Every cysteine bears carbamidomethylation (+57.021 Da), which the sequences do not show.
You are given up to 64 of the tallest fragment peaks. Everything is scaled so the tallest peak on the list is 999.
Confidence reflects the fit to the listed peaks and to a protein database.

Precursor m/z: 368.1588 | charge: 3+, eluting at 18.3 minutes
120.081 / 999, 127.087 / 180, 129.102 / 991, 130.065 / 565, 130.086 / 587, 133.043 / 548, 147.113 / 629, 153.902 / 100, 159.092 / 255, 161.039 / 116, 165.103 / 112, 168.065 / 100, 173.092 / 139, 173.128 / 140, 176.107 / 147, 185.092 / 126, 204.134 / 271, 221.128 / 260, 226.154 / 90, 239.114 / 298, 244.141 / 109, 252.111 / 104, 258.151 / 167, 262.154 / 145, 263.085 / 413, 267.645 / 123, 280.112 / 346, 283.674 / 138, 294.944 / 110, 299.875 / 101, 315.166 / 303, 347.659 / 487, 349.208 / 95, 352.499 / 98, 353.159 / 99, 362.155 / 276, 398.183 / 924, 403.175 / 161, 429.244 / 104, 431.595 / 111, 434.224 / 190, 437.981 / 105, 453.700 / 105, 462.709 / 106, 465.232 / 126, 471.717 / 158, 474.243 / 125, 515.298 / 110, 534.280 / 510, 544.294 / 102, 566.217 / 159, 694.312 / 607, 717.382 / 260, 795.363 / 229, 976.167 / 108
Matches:
1. CFTCARCK | very strong, 99%
Modifications: only the fixed ones | Mass error: +2.5 ppm | Cleavages seen: 5 of 7 | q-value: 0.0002 | Protein's organism: Trichoplusia ni
Assigned peaks: 120.081 [imm(F)], 129.102 [y1-H2O], 130.086 [y1-NH3], 133.043 [a1], 147.113 [y1], 267.645 [y4++], 280.112 [a2], 347.659 [y5++], 362.155 [precursor-H2O+++], 398.183 [y6++], 462.709 [y7-H2O++], 471.717 [y7++], 534.280 [y4], 694.312 [y5], 795.363 [y6]

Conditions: The sample was taken from Trichoplusia ni. The sample: strain: High Five cells; material: purified recombinant human UBR4/KCMF1/CALM1 complex with copurified insect proteins; extract: HisTrap affinity and size-exclusion purification. The proteins underwent trypsin digestion. Fragmentation: HCD; instrument: Orbitrap Exploris 480.